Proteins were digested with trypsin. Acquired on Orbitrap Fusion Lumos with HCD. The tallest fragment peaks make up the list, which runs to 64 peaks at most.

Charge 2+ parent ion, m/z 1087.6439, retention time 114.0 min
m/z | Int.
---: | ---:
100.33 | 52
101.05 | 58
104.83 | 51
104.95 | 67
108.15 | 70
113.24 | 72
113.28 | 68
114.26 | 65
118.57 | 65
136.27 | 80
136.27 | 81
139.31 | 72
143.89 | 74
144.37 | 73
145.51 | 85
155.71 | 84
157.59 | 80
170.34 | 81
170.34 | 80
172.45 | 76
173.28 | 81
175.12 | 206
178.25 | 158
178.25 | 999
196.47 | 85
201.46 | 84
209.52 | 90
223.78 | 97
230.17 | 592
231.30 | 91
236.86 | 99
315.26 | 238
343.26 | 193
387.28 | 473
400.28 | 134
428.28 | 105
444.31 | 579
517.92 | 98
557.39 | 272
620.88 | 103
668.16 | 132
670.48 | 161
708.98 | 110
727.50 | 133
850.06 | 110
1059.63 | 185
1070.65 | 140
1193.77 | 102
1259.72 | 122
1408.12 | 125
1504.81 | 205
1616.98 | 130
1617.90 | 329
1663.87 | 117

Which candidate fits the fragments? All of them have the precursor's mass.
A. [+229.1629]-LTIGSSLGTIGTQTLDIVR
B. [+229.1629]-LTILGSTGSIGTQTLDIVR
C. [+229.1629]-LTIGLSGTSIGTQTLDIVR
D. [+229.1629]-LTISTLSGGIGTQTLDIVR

Chosen: B ([+229.1629]-LTILGSTGSIGTQTLDIVR).

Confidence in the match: confident, 99%
Fragment ions:
| m/z | ion |
|---|---|
| 175.12 | y1 |
| 230.17 | whole tag |
| 315.26 | a1 |
| 343.26 | b1 |
| 387.28 | y3 |
| 444.31 | b2 |
| 557.39 | b3 |
| 670.48 | b4 |
| 727.50 | b5 |
| 1059.63 | b9 |
| 1504.81 | y15 |
| 1617.90 | y16 |